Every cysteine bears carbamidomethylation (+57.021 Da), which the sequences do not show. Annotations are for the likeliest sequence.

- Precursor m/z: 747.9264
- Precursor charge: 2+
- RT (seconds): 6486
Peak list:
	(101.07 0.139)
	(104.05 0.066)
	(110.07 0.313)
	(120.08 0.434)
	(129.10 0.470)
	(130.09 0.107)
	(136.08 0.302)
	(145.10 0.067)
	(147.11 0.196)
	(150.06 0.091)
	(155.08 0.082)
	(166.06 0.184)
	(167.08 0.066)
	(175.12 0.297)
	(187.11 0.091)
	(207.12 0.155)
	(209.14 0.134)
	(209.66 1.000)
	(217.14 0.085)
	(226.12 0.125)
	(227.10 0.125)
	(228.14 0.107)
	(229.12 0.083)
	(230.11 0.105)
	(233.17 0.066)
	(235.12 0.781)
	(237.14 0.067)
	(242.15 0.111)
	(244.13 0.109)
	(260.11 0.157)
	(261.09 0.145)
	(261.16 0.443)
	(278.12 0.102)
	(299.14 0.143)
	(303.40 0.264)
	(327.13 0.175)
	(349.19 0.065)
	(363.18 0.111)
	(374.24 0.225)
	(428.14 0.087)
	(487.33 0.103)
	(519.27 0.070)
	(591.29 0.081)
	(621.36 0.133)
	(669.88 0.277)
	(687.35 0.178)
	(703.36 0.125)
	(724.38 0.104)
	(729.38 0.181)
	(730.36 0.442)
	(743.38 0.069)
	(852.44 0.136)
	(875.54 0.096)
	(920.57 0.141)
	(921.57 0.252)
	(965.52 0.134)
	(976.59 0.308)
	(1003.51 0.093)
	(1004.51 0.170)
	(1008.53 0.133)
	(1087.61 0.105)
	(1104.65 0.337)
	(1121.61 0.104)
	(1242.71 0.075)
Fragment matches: y1 +K 147.11, y2 +N 261.16, y3 +L 374.24, y4 +I 487.33, y7 +FLQ 875.54, y8 +T 976.59, y9 +Q 1104.65, y10^2 +H 621.36, y11^2 +P 669.88, b5 519.27, b9 1008.53, b10 +I 1121.61, y1-17 130.09, y2-17 244.13, y9-17 1087.61, a2 129.10, PHQ internal 363.18, PHQTFL internal 724.38, Q immonium 101.07, H immonium 110.07, F immonium 120.08
Proposed sequence: GVPHQTFLQILNK, confident, 99%
Modifications: none
Chemical formula: C69H111N19O18
Calculated monoisotopic mass: 1493.8354 Da
Mass error: +1.9 ppm
Matched intensity: 37%
Bonds covered: 9 of 12
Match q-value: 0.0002
From protein: Farnesyl pyrophosphate synthase (Fpps, Q7KN61)
Protein positions: 401-413
Organism: Drosophila melanogaster
Order not shown by the fragments: G1-V2, F7-Q9

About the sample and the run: organism=Drosophila melanogaster. Digestion enzyme: trypsin. Fragmentation: HCD.